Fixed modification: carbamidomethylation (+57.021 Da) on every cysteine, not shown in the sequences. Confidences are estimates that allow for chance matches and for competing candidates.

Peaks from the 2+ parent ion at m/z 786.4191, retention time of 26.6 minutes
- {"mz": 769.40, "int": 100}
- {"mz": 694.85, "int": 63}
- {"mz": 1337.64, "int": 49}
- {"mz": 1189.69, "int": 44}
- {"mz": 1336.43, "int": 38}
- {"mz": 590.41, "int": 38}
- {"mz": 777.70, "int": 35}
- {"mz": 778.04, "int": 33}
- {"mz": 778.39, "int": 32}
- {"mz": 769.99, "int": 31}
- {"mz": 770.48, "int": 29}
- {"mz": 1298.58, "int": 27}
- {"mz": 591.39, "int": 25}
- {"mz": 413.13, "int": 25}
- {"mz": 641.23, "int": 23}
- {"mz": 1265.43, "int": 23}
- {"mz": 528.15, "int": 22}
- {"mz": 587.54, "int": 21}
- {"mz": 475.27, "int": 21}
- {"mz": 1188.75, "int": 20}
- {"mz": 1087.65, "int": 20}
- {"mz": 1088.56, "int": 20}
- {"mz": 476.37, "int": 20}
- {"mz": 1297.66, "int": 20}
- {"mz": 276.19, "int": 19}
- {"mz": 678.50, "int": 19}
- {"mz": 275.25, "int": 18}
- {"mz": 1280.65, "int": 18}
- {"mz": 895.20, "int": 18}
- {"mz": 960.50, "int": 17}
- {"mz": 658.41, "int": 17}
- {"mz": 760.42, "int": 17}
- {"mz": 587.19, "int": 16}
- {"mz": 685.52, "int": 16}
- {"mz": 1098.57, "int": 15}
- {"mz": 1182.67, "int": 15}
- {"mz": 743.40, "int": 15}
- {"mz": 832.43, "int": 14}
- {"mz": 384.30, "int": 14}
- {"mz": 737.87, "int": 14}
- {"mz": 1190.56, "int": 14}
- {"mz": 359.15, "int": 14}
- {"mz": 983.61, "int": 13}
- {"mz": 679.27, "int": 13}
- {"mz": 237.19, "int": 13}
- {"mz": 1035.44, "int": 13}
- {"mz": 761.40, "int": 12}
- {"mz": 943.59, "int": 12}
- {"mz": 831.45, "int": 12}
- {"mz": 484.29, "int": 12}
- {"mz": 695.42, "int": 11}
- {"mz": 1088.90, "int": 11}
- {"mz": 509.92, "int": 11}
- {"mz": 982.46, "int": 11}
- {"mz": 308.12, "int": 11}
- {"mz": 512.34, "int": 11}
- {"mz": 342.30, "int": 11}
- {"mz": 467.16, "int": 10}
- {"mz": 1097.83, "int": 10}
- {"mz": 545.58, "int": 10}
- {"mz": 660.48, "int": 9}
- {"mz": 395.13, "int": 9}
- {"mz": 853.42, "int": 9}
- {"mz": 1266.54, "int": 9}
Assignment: LAAQTQQAAVDAEKK (confidence 99%)
Mods: none
Formula: C66H114N20O24
Theoretical neutral mass: 1570.8315 Da
Error: -5.0 ppm
Intensity explained: 26%
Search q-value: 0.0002
Protein match: Uncharacterized protein (AB1Y20_007492, A0AB34IVK8)
Protein positions: 647-661
Precursor neutral mass: 1570.824 Da
Fragment matches: y2+ (275.25) | y4+ (475.27) | y5+ (590.41) | y7+ (760.42) | y8+ (831.45) | y10+ (1087.65) | y11+ (1188.75) | y13++ (694.85) | b4+ (384.30) | b10+ (982.46) | b13+ (1297.66) | b13-NH3+ (1280.65) | precursor-H2O++ (777.70) | precursor-NH3++ (778.39)

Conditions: The analysed material came from Prymnesium parvum. Sample conditions: strain: 12B1; material: lyophilized cell pellet; extract: tryptic peptides (urea/SDS lysate). Digested with trypsin. How were the spectra acquired? On Orbitrap Fusion, using CID. MS2 resolution: low (0.5 m/z tolerance).